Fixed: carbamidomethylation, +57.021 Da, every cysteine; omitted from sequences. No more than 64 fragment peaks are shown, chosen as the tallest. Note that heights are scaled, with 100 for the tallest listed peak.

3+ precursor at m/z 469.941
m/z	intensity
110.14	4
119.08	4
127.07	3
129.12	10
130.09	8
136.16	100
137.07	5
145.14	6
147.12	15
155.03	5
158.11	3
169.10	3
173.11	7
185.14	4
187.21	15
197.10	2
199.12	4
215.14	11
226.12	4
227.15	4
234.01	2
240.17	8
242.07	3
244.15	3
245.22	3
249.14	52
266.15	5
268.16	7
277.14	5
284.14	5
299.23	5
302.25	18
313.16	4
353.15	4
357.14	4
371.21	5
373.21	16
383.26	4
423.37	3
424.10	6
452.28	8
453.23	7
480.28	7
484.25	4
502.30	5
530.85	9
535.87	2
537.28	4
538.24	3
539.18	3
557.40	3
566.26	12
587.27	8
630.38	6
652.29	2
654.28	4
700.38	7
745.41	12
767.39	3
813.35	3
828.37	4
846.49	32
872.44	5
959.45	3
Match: YIATITDKELLK 99%
Modified residues: none; Share of listed intensity explained: 54%; Cleavages seen: 9 of 11; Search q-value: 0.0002; Measured neutral mass: 1406.801 Da; Residues whose order the peaks leave open: Y1-I2
Fragment ions:
| m/z | ion |
|---|---|
| 136.16 | immonium Y |
| 249.14 | a2 |
| 846.49 | y7 |
| 373.21 | y3 |
| 187.21 | y3++ |
| 147.12 | y1 |
| 745.41 | y6 |
| 129.12 | y1-H2O |
| 530.85 | y9++ |
| 480.28 | y8++ |
| 630.38 | y5 |
| 277.14 | b2 |
| 502.30 | y4 |
| 484.25 | y4-H2O |
| 959.45 | y8 |

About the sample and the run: Digestion of the proteins employed trypsin. Run on Orbitrap Fusion Lumos. Fragments were measured at unit resolution, so match them within 0.5 m/z.